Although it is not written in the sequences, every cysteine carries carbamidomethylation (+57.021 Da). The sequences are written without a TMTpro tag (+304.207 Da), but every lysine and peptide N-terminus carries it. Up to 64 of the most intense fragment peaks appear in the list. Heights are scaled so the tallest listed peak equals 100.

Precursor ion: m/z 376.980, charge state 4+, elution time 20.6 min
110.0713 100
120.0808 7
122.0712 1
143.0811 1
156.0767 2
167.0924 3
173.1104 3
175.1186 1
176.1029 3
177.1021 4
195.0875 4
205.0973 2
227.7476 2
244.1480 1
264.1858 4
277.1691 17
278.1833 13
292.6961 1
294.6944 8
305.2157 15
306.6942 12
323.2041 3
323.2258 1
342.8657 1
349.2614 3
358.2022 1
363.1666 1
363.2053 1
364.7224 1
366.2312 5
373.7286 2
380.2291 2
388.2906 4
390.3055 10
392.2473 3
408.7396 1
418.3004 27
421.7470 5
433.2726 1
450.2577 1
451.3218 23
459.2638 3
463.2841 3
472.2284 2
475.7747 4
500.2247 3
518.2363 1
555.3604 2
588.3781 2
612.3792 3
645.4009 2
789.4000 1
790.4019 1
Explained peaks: 451.3218: y1 +K; 588.3781: y2 +H; 294.6944: y2^2; 645.4009: y3 +G; 323.2041: y3^2; 373.7286: y4^2 +T; 475.7747: y6^2 +GF; 363.2053: y7^3 +H; 418.3004: b1 +L; 555.3604: b2 +H; 278.1833: b2^2; 612.3792: b3 +G; 306.6942: b3^2; 380.2291: b4^2 +F; 459.2638: b6^2 +TG; 364.7224: y4-H2O^2; 421.7470: b5-H2O^2; 450.2577: b6-H2O^2; 390.3055: a1; 167.0924: int(HG-CO); 177.1021: int(GF-CO); 195.0875: int(HG); 205.0973: int(GF); 363.1666: int(GFTG); 110.0713: immonium H; 120.0808: immonium F; 305.2157: tag ion
Peptide: LHGFTGHK
ID confidence: confident
Other candidates: none close
Modified residues: only the fixed ones
Formula: C57[13C]14H111N15[15N]4O16
Explained intensity: 79%
Backbone bonds with an ion: 7 of 7

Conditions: The biological source of the sample is Homo sapiens. Sample details: material: cells. Proteins were subjected to digestion with trypsin. Which fragmentation method? HCD.